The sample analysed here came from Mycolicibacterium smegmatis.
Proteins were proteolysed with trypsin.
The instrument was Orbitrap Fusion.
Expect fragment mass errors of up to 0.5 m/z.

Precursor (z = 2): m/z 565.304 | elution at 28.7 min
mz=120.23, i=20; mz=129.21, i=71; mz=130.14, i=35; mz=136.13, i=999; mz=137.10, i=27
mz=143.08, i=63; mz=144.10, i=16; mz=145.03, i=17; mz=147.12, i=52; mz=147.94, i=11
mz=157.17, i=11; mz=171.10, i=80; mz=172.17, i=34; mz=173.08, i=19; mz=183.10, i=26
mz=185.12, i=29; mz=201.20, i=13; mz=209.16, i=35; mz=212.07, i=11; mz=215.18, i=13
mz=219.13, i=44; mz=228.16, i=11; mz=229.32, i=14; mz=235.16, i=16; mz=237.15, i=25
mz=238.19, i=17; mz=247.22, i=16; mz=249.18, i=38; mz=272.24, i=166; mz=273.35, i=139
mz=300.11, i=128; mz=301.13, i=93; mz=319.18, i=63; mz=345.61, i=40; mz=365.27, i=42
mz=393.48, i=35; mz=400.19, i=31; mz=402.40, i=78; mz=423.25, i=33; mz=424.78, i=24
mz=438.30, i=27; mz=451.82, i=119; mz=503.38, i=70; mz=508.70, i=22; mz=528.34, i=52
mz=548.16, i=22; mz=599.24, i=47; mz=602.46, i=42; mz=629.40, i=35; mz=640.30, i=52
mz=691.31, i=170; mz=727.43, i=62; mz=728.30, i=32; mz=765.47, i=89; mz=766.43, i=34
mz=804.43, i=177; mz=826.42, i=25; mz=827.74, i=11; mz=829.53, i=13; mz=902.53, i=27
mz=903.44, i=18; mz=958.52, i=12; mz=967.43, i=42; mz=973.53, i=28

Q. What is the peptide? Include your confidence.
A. GAVHYVALGDK (almost certain)

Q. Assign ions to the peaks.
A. Imm-Y = 136.13 | y1 = 147.12 | b3 = 228.16 | y3 = 319.18 | b4 = 365.27 | y8 2+ = 451.82 | y5 = 503.38 | b5 = 528.34 | y6 = 602.46 | y7 = 765.47 | y7 iso1 = 766.43 | y8 = 902.53 | y8 iso1 = 903.44

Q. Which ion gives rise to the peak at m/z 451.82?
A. The peak at m/z 451.82 is the ion y8 2+, which here means the last 8 residues (HYVALGDK), charge 2+.

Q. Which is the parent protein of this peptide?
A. Nuclease SbcCD subunit D (MSMEG_5004, A0R267), residues 188 to 198.

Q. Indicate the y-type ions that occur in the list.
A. y1, y3, y5, y6, y7 and y8.